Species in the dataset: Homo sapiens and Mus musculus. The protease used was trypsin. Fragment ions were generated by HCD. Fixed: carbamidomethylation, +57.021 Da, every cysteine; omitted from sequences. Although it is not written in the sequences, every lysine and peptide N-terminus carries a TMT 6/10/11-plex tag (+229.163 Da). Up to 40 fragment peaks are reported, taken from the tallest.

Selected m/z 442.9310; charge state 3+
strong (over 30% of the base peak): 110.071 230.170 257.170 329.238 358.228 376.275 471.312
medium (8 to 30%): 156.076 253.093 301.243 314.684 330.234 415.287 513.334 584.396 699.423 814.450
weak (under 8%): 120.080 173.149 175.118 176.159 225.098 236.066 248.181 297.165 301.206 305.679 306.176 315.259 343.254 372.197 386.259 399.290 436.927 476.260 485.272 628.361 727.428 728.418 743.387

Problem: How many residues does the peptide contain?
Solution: Number of residues: 7.

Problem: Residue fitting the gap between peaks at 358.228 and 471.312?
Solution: The match is leucine or isoleucine (L/I): gap 113.084, residue mass 113.084.

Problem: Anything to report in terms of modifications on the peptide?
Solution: No, none.

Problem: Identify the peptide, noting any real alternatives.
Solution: QLLDDHK (very high)

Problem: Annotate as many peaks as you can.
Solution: 376.275 y1 | 513.334 y2 | 257.170 y2^2+ | 628.361 y3 | 314.684 y3^2+ | 743.387 y4 | 372.197 y4^2+ | 358.228 b1 | 471.312 b2 | 584.396 b3 | 699.423 b4 | 814.450 b5 | 476.260 b6^2+ | 305.679 y3-H2O^2+ | 330.234 a1 | 436.927 parent-H2O^3+ | 225.098 internal-DH-CO | 253.093 internal-DH | 110.071 imm. H | 230.170 whole tag